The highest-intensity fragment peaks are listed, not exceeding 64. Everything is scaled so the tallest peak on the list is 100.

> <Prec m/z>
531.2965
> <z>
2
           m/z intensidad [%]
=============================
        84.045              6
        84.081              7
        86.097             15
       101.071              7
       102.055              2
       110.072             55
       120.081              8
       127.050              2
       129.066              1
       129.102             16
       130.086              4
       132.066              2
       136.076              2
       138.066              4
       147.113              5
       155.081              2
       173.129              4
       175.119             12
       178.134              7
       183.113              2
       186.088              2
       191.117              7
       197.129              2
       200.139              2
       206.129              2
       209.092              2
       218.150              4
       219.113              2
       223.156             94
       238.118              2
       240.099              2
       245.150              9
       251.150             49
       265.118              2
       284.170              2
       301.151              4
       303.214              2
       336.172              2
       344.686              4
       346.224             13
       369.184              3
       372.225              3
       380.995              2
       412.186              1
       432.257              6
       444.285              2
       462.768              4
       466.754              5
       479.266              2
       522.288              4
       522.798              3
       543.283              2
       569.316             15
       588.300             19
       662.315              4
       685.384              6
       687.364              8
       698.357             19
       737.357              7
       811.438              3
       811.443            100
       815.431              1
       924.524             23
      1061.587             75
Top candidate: HILEHSGIR
Certainty: almost certain
Lower-ranked matches: n/a
Mods: none
Formula: C46H76N16O13
Theoretical neutral mass: 1060.5778 Da
Error: +0.6 ppm
Share of listed intensity explained: 72%
Assigned peaks:
* 811.443 = y7+
* 223.156 = a2+
* 1061.587 = precursor+
* 110.072 = imm(H)
* 251.150 = b2+
* 924.524 = y8+
* 698.357 = y6+
* 569.316 = y5+
* 86.097 = imm(L/I)
* 346.224 = b3-H2O+
* 175.119 = y1+
* 84.045 = imm(E-H2O)
* 432.257 = y4+
* 462.768 = y8++
* 522.288 = precursor-H2O++
* 102.055 = imm(E)

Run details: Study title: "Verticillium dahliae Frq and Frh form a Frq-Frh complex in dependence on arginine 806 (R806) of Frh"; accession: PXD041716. In terms of species, the sample is from Verticillium dahliae JR2. Sample details: strain: JR2; material: mycelium; medium: simulated xylem medium; time: 2 days; extract: GFP pull-down eluate. The proteins underwent trypsin digestion. The experiment used Q Exactive HF as its mass spectrometer. Charge deconvolution was applied to those fragments whose charge was readable.